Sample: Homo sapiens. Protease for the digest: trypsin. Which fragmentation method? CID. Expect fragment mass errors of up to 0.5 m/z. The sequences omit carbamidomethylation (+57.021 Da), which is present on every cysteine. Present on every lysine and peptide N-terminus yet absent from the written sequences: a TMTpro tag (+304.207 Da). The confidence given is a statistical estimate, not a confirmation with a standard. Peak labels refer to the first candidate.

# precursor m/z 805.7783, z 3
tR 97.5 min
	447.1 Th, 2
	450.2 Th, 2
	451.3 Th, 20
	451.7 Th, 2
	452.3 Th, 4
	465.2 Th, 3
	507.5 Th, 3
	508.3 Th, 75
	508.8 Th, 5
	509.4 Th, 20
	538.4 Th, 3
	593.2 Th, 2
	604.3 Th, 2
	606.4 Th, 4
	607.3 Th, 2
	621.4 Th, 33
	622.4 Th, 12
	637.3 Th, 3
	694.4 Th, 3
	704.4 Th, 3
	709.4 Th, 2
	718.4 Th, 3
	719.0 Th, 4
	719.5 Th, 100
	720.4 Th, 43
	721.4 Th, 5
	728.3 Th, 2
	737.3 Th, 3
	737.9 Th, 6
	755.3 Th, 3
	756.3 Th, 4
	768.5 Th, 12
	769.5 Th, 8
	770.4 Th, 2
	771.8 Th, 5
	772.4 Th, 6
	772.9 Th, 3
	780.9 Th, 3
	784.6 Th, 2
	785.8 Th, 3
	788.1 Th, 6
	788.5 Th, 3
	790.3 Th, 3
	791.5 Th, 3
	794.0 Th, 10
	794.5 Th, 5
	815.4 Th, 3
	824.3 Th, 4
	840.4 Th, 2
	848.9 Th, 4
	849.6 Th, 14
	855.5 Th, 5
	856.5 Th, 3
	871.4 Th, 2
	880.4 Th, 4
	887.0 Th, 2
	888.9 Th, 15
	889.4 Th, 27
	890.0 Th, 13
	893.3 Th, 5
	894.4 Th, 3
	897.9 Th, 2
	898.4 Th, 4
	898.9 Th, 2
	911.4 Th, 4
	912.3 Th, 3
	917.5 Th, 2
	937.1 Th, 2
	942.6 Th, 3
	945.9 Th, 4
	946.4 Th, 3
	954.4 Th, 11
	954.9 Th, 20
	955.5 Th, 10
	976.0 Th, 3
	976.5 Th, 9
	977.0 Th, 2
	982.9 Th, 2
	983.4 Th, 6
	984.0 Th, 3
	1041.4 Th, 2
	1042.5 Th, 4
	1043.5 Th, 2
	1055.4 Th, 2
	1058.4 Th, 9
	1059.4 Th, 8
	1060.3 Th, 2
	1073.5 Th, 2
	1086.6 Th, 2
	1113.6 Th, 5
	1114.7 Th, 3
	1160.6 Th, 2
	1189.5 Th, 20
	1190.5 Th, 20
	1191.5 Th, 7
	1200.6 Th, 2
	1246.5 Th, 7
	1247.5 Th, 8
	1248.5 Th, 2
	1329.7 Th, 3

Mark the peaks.
451.3 y1 +K | 508.3 y2 +G | 621.4 y3 +L | 768.5 y4 +F | 855.5 y5 +S | 942.6 y6 +S | 1086.6 y8 +GS | 848.9 y14++ | 606.4 b3 +STL | 719.5 b4 +L | 1042.5 b7 +PPE | 1113.6 b8 +A | 1200.6 b9 +S | 1329.7 b10 +E | 954.9 b16++ | 888.9 b15-H2O++ | 607.3 b3 isotope | 622.4 y3 isotope | 720.4 b4 isotope | 856.5 y5 isotope | 1043.5 b7 isotope | 1114.7 b8 isotope

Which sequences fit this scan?
STLLPPEASEGSSSFLGK
Reliability: 0.99
Alternative assignments: none